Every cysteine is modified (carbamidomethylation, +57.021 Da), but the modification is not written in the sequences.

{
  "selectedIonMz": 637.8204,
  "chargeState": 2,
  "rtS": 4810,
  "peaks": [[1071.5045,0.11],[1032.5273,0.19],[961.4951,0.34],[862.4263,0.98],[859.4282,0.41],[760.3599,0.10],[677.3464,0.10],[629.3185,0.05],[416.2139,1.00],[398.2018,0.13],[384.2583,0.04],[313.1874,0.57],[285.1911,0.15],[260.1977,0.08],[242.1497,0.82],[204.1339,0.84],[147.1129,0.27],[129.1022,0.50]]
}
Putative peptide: KGDLTNMVPDGK (highly likely, 90%)
PTMs: none; Formula: C53H91N15O19S; Monoisotopic mass: 1273.6336 Da; Mass error: -5.8 ppm; Share of listed intensity explained: 51%; Bond coverage: 5 of 11; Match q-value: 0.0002; Protein: Large ribosomal subunit assembly factor BipA (typA, Q88CY5); Residues whose order the peaks leave open: K1-N6, P9-D10
Annotation: y(1)-H2O (129.1022); y(1) (147.1129); y(2) (204.1339); y(4)-H2O (398.2018); y(4) (416.2139); b(6) (629.3185); b(7) (760.3599); b(8) (859.4282); b(10) (1071.5045)

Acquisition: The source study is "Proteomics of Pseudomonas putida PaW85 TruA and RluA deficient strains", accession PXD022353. Species sampled: Pseudomonas putida KT2440. Conditions of this sample: strain: PaW85 (KT2440 isogenic); material: whole cells; genotype: wild type; medium: M9 glucose + casamino acids; time: mid-log phase. Peptides were generated by digestion with trypsin. Recorded on LTQ Orbitrap XL.